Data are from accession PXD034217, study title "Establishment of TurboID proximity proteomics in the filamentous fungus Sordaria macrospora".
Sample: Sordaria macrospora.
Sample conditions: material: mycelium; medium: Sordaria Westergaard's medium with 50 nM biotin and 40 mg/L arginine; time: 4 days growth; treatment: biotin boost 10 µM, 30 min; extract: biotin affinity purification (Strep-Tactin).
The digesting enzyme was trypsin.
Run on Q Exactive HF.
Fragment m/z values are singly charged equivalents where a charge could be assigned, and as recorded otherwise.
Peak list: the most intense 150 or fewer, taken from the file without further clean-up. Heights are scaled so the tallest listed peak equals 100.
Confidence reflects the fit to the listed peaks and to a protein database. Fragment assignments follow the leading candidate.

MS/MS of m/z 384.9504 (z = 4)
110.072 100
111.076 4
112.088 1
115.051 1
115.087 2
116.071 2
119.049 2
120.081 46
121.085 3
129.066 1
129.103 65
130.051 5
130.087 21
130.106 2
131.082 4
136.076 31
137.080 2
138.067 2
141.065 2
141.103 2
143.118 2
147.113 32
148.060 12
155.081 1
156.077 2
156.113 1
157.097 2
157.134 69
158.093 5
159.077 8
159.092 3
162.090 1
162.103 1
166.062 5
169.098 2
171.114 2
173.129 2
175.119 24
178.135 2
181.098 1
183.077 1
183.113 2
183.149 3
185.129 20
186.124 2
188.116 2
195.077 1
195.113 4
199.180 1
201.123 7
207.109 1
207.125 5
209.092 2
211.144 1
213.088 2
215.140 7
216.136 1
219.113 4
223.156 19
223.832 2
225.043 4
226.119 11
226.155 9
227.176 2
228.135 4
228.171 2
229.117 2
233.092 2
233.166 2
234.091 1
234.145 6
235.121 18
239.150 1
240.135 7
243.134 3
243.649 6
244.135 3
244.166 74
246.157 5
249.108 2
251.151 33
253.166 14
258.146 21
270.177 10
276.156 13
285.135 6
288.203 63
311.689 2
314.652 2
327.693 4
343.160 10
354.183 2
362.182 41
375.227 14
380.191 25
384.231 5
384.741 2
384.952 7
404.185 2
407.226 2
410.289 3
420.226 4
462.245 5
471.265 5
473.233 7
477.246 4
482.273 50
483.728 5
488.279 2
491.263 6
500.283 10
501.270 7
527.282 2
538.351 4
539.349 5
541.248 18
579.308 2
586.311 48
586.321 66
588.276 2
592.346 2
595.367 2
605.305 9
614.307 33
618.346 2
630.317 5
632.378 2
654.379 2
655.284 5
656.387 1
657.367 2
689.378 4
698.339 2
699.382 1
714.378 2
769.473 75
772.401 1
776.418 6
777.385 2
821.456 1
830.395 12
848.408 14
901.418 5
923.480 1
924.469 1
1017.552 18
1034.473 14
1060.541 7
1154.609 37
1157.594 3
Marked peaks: 147.113: y1, 276.156: y2, 375.227: y3, 188.116: y3^2+, 618.346: y5, 689.378: y6, 776.418: y7, 923.480: y8, 462.245: y8^2+, 1060.541: y9, 354.183: y9^3+, 1157.594: y10, 579.308: y10^2+, 251.151: b2, 380.191: b3, 477.246: b4, 614.307: b5, 848.408: b7, 1034.473: b9, 129.103: y1-H2O, 130.087: y1-NH3, 258.146: y2-H2O, 243.649: y4-NH3^2+, 362.182: b3-H2O, 830.395: b7-H2O, 223.156: a2, 586.311: a5, 384.952: p^4+, 655.284: int PHFSAD, 110.072: Imm-H, 120.081: Imm-F, 111.076: Imm-H 13C, 121.085: Imm-F 13C, 130.106: y1-H2O 13C
Shortlist:
1. HLEPHFSADKVEK	very strong
Calculated monoisotopic mass: 1535.7732 Da | Precursor mass error: -0.5 ppm | Intensity explained: 40% | Backbone bonds with an ion: 11 of 12 | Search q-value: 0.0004 | Organism: Sordaria macrospora | Precursor neutral mass: 1535.772 Da